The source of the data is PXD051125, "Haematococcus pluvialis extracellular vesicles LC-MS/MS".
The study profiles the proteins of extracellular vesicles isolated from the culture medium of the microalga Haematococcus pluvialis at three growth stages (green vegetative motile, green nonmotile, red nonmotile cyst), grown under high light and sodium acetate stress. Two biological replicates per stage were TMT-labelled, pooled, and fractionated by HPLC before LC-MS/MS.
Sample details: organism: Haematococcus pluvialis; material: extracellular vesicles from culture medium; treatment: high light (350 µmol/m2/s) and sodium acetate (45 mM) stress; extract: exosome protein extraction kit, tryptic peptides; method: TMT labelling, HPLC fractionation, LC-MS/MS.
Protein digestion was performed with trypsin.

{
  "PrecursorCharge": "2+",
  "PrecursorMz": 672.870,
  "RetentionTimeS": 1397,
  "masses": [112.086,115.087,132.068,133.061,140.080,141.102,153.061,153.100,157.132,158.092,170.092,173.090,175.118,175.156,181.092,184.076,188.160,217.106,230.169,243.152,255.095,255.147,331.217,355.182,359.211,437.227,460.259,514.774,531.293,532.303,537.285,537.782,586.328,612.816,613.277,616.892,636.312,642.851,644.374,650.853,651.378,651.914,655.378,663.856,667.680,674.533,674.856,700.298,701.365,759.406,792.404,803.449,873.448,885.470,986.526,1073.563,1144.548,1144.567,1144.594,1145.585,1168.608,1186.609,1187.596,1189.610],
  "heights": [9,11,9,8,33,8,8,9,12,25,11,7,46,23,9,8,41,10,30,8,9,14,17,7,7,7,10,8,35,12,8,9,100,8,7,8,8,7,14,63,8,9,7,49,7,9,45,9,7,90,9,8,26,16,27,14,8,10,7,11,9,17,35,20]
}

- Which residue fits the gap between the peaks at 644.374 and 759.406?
  Observed difference: 115.032. Matching residue: aspartate (D). Residue mass: 115.027.

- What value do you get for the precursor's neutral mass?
  By the relation M = (m/z − 1.00728) × 2, M is 1343.725 Da.

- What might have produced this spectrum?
  * (tmt)-ETALDNVTPR (0.99)

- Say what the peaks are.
  175.12 y1, 586.33 y5, 885.47 y8, 986.53 y9, 359.21 b1, 460.26 b2, 531.29 b3, 644.37 b4, 759.41 b5, 873.45 b6, 1073.56 b8, 158.09 y1-NH3, 255.15 y2-NH3, 331.22 a1, 663.86 precursor-H2O 2+, 173.09 internal TA, 112.09 imm. R-NH3, 230.17 whole tag